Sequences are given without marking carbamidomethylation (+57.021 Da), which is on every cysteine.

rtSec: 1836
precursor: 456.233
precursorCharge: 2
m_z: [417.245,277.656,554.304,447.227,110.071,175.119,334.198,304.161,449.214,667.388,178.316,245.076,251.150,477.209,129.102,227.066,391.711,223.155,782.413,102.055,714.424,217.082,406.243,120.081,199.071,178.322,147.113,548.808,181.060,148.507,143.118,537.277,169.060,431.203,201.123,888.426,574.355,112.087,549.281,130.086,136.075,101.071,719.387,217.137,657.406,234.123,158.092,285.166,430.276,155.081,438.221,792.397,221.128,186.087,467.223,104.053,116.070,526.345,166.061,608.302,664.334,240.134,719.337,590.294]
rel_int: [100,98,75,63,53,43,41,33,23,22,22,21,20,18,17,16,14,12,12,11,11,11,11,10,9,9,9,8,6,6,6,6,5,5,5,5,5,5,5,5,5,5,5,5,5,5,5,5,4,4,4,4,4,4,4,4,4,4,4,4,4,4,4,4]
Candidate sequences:
1. EDLHLER (confidence 0.99)
Modified residues: none | Calculated monoisotopic mass: 910.4508 Da | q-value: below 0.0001 | Neutral mass: 910.451 Da
Peaks accounted for: 175.119 = y1, 304.161 = y2, 417.245 = y3, 554.304 = y4, 277.656 = y4²⁺, 667.388 = y5, 334.198 = y5²⁺, 782.413 = y6, 391.711 = y6²⁺, 245.076 = b2, 608.302 = b5, 158.092 = y1-NH3, 537.277 = y4-NH3, 227.066 = b2-H2O, 477.209 = b4-H2O, 590.294 = b5-H2O, 719.337 = b6-H2O, 102.055 = a1, 217.082 = a2, 447.227 = prec-H2O²⁺, 223.155 = int. LH-CO, 251.150 = int. LH, 110.071 = immonium H, 112.087 = immonium R-NH3

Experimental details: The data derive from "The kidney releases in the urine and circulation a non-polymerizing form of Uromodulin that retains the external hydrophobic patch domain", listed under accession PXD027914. Digestion of the proteins employed trypsin. Precursor fragmentation: HCD.